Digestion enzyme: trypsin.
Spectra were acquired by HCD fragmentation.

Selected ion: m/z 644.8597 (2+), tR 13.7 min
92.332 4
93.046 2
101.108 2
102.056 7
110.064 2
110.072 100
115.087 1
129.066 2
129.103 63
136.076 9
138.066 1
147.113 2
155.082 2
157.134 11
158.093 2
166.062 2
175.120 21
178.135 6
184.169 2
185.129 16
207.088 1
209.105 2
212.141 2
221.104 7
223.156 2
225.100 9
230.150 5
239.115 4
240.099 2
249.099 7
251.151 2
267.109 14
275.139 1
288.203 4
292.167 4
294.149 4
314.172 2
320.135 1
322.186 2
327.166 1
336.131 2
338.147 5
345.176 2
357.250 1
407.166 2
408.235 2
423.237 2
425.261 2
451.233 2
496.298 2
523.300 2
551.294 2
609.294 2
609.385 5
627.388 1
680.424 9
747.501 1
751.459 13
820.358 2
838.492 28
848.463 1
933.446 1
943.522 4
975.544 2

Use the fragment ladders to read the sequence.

The precursor, m/z 644.8597 with charge state 2+, has neutral mass 1287.705 Da.

For the y series, read from the C-terminus and start from water plus a proton (19.018):
y1 175.120: +156.102 = R
y2 288.203: +113.083 = L/I
y3 425.261: +137.058 = H
y4 496.298: +71.037 = A
y5 609.385: +113.087 = L/I
y6 680.424: +71.039 = A
y7 751.459: +71.035 = A
y8 838.492: +87.033 = S
y9 975.544: +137.052 = H
Subtract the last y ion from the whole peptide (MH+): 313.17 = unidentified residues

Beginning at a proton (1.007), read the b ions from the N-terminus:
b2 185.129: +184.122 = tentatively A + L/I, order unknown
b3 314.172: +129.043 = E
b4 451.233: +137.061 = H
b6 609.294: +158.061 = tentatively A + S, or G + T, order unknown

What the steps support is <184.122>EHSAALAHLR; they leave the rest open. Leu and Ile weigh the same, so both are written L.

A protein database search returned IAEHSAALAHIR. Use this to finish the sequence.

184.122 Da is IA, whose residues add up to 184.121.
Calculated mass 1287.705 Da; observed 1287.705 Da.

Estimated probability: 99%
Fragment assignments:
175.12	y1
288.20	y2
425.26	y3
496.30	y4
609.39	y5
680.42	y6
751.46	y7
838.49	y8
975.54	y9
185.13	b2
314.17	b3
451.23	b4
609.29	b6
158.09	y1-NH3
408.24	y3-NH3
157.13	a2
423.24	a4
207.09	int(HS-H2O)
209.11	int(AH)
223.16	int(HI-CO)
225.10	int(HS)
239.12	int(EH-CO)
249.10	int(EH-H2O)
251.15	int(HI)
267.11	int(EH)
320.14	int(AEH-H2O)
322.19	int(LAH)
338.15	int(AEH)
102.06	imm E
110.07	imm H